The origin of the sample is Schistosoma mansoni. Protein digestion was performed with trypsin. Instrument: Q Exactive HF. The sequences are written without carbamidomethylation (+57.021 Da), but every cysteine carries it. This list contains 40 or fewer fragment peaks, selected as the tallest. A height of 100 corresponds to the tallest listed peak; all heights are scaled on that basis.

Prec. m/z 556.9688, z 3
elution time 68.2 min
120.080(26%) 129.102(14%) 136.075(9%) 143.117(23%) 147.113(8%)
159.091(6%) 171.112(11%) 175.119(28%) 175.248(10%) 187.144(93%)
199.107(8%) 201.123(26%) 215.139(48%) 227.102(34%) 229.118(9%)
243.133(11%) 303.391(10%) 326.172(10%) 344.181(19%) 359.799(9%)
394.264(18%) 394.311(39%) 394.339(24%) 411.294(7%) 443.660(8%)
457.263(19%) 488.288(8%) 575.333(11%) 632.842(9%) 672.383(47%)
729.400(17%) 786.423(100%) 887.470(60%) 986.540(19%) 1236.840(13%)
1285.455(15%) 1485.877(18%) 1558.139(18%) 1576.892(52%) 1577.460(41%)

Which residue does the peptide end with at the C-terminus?
Arginine, symbol R.

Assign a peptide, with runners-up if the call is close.
TIELPEVTGGPTWIR, confident, 99%

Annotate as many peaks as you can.
159.091 W immonium, 171.112 PT-CO internal, 175.119 y1, 187.144 a2, 199.107 PT internal, 201.123 VT internal, 215.139 b2, 227.102 PE internal, 229.118 EV internal, 243.133 IE internal, 326.172 b3-H2O, 344.181 b3, 457.263 b4, 575.333 y4, 672.383 y5, 729.400 y6, 786.423 y7, 887.470 y8, 986.540 y9

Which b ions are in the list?
b2, b3 and b4.

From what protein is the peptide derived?
EF-hand domain-containing protein (A0A5K4FCA5), residues 2 to 16; the same sequence is also encoded elsewhere (other genes: 1).

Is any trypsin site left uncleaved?
No missed sites.

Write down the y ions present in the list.
y1, y4, y5, y6, y7, y8 and y9.